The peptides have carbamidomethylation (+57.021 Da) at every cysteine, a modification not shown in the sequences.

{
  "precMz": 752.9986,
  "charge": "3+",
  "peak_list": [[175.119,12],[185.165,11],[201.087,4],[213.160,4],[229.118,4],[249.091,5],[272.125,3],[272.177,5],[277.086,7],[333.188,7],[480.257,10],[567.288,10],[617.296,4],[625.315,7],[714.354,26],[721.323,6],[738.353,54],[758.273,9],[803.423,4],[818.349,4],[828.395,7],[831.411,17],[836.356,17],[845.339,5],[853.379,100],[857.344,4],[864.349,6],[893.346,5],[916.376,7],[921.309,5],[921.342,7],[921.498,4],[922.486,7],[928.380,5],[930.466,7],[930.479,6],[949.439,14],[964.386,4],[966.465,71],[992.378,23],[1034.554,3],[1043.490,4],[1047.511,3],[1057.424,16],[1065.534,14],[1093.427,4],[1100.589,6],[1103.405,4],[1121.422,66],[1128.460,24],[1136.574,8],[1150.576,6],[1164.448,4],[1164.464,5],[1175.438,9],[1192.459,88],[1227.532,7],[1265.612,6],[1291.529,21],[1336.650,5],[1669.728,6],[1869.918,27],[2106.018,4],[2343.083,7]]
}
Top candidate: M(ox)ENETHYAEAVIDNGSFGTR (0.99)
Modified residues: oxidation on M1
Chemical formula: C94H141N27O36S
Precursor mass error: -0.6 ppm
Share of listed intensity explained: 78%
Bonds covered: 13 of 19
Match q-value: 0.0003
From protein: Polyribonucleotide nucleotidyltransferase (pnp, A0ABY3YWZ8)
Organism: Streptomyces rimosus
Precursor neutral mass: 2255.974 Da
What each peak is: 175.119 y1+ | 185.165 internal VI-CO | 201.087 internal AE | 213.160 internal VI | 229.118 internal ID | 249.091 a2+ | 272.125 internal AEA | 277.086 b2+ | 333.188 y3+ | 480.257 y4+ | 567.288 y5+ | 721.323 y7-NH3+ | 738.353 y7+ | 758.273 b6+ | 836.356 y8-NH3+ | 853.379 y8+ | 857.344 b7-CH4SO+ | 893.346 a7+ | 921.342 b7+ | 928.380 b8-CH4SO+ | 949.439 y9-NH3+ | 964.386 a8+ | 966.465 y9+ | 992.378 b8+ | 1057.424 b9-CH4SO+ | 1065.534 y10+ | 1093.427 a9+ | 1103.405 b9-H2O+ | 1121.422 b9+ | 1128.460 b10-CH4SO+ | 1136.574 y11+ | 1164.464 a10+ | 1175.438 b10-NH3+ | 1192.459 b10+ | 1227.532 b11-CH4SO+ | 1265.612 y12+ | 1291.529 b11+ | 1336.650 y13+

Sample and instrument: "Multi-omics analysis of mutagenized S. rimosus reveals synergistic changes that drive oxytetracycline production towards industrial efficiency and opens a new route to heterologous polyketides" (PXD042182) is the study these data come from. The sample was obtained from Streptomyces rimosus subsp. rimosus. The sample: material: cells. Digestion protease: trypsin. Mass spectrometer: Q Exactive HF. Where isotope peaks gave a fragment's charge, it was converted to its singly charged m/z.